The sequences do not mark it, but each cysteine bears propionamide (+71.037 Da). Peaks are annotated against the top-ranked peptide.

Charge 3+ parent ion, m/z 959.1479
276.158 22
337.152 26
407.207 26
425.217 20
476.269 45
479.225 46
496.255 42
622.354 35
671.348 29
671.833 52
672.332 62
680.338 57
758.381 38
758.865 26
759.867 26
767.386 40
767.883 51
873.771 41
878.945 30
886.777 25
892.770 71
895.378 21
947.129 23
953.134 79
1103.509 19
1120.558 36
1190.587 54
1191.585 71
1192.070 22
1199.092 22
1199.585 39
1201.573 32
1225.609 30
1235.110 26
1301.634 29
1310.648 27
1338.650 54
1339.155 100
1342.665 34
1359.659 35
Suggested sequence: not identified

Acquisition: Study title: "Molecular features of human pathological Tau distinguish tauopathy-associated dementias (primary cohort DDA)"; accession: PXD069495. The sample was taken from Homo sapiens. Sample details: material: cerebral cortex; clinical group: chronic traumatic encephalopathy; extract: sarkosyl-insoluble fraction. Proteins were digested with trypsin. MS used: timsTOF Pro.